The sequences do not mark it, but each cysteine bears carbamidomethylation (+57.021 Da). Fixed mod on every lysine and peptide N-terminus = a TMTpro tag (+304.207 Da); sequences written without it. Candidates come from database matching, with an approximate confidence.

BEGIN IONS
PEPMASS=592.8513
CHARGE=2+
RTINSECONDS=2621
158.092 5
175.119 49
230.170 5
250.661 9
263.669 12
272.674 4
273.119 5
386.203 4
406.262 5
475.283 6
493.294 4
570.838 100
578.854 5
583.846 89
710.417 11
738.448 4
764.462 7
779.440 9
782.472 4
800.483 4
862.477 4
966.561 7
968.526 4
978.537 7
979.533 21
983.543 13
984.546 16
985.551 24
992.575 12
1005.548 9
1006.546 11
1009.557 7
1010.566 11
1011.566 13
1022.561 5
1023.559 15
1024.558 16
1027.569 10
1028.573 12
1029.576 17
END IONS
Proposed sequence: TS(-18.01)PPLLDR
Confidence: 80%
Fragment assignments: 158.092 -> y1-NH3, 175.119 -> y1, 273.119 -> y2-NH3, 386.203 -> y3-NH3, 406.262 -> b1, 475.283 -> b2, 583.846 -> precursor-H2O++, 710.417 -> y6, 764.462 -> b5-H2O, 779.440 -> y7, 782.472 -> b5, 992.575 -> b7-H2O

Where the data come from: Sampled organism(s): Homo sapiens. Sample details: run type: fraction series; extract: Fe-NTA phosphopeptide enrichment; fraction: 21. Protease: trypsin. Acquisition: HCD on Orbitrap Ascend.